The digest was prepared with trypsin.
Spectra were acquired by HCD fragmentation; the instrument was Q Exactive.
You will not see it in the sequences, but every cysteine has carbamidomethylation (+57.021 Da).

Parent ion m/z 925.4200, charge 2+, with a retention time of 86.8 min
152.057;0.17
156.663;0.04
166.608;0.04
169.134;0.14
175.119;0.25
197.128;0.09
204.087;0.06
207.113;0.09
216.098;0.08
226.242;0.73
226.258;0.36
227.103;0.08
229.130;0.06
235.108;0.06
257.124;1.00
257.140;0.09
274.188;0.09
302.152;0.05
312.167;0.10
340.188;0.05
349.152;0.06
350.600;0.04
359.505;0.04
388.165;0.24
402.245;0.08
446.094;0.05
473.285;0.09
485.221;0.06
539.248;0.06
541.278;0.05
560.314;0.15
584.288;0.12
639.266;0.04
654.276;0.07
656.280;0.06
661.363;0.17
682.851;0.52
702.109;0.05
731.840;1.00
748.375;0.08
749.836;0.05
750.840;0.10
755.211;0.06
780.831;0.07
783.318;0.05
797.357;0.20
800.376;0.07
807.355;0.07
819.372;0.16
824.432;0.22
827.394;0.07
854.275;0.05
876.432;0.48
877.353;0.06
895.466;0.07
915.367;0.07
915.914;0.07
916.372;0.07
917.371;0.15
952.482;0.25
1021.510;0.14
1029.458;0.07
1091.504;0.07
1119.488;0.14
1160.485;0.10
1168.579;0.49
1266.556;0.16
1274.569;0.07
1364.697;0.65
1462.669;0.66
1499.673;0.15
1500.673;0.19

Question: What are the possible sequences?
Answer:
1) GAQMPVFS(ph)GAYTSAQVR [0.99]

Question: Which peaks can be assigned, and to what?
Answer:
ion	m/z
internal-PV-CO	169.134
y1	175.119
internal-PV	197.128
internal-AY-CO	207.113
a3	229.130
internal-AY	235.108
b3	257.124
y2	274.188
b4	388.165
y3	402.245
y4	473.285
b5	485.221
y5	560.314
b6	584.288
y6	661.363
y13-H3PO4++	682.851
y13++	731.840
y14-H3PO4++	748.375
y14++	797.357
b8-H3PO4	800.376
y7	824.432
precursor-H3PO4++	876.432
y8	895.466
y9	952.482
y10-H3PO4	1021.510
b11-H3PO4	1091.504
y10	1119.488
y11-H3PO4	1168.579
y11	1266.556
y13-H3PO4	1364.697
y13	1462.669

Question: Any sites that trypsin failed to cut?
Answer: Missed cleavages: none.

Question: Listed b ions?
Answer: b3, b4, b5 and b6.

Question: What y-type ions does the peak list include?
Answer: y1, y2, y3, y4, y5, y6, y7, y8, y9, y10, y11, y13 and y14.